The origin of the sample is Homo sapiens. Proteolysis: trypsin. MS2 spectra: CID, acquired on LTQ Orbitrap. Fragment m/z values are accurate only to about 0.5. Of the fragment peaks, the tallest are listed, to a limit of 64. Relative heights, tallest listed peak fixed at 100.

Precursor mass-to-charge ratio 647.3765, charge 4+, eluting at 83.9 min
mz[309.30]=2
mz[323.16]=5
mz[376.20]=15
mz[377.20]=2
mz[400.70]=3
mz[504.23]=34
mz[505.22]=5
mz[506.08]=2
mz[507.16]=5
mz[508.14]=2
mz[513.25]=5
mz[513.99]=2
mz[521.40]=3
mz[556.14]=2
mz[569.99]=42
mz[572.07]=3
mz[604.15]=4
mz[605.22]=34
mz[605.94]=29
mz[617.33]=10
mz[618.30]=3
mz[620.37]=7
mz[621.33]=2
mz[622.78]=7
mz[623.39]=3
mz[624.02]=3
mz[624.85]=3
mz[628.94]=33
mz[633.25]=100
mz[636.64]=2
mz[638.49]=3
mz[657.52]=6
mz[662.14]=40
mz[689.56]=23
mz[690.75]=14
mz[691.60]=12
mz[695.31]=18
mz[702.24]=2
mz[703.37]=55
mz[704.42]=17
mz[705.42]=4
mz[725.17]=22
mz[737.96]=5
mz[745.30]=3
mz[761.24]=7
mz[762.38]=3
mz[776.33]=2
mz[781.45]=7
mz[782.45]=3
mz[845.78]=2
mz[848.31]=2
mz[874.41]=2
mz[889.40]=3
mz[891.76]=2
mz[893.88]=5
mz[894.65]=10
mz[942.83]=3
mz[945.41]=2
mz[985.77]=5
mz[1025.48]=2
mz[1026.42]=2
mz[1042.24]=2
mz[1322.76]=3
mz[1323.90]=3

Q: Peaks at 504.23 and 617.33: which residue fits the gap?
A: Observed difference: 113.10. Matching residue: leucine or isoleucine (L/I). Residue mass: 113.08.

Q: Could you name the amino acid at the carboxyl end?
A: K (lysine).

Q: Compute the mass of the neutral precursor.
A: 2585.477 Da, found by subtracting 1.00728 from the m/z and multiplying the difference by 4.

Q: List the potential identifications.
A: (tmt)-FINVPPQIALPMYQQLQK(tmt)
Reliability: confident

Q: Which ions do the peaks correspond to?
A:
376.20  y1
504.23  y2
617.33  y3
745.30  y4
633.25  y8²⁺
689.56  y9²⁺
725.17  y10²⁺
781.45  y11²⁺
893.88  y13²⁺
703.37  b4
1025.48  b7
569.99  b8²⁺
605.22  b9²⁺
1322.76  b10
662.14  b10²⁺
1042.24  b16²⁺
505.22  y2 13C
618.30  y3 13C
704.42  b4 13C
1026.42  b7 13C
1323.90  b10 13C

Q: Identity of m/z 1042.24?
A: m/z 1042.24: b16²⁺, the first 16 residues (FINVPPQIALPMYQQL), charge 2+.

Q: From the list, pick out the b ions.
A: b4, b7, b8, b9, b10 and b16.